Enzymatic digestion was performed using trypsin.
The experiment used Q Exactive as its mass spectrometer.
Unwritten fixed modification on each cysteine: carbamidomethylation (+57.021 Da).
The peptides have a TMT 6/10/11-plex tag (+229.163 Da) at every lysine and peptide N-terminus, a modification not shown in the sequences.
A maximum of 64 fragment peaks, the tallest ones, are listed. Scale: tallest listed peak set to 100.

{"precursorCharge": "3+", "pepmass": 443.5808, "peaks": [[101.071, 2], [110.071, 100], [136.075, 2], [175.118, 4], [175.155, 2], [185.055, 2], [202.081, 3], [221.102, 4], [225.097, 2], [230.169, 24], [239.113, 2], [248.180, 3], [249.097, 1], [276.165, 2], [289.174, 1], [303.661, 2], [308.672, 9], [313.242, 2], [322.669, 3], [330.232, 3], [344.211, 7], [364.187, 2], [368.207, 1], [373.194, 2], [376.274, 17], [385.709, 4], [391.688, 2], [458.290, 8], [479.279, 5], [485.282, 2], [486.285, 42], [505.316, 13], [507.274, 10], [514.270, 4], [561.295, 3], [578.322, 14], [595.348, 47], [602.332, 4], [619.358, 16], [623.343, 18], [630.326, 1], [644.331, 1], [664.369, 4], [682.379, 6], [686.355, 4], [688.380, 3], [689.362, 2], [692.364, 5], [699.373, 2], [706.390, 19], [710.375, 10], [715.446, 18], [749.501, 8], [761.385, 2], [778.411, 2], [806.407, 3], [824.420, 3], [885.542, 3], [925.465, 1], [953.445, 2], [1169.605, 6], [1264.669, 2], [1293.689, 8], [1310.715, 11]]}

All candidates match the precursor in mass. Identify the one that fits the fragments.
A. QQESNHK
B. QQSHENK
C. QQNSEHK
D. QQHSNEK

D, sequence QQHSNEK.

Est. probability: 98%
Interpreted peaks: 101.071 [imm(Q)], 110.071 [imm(H)], 202.081 [internal SN], 225.097 [internal HS], 230.169 [whole tag], 303.661 [b3-17^2+], 330.232 [a1], 376.274 [y1], 458.290 [a2], 486.285 [b2], 505.316 [y2], 595.348 [a3], 602.332 [y3-17], 619.358 [y3], 623.343 [b3], 682.379 [a4], 688.380 [y4-18], 689.362 [y4-17], 692.364 [b4-18], 706.390 [y4], 710.375 [b4], 806.407 [b5-18], 824.420 [b5]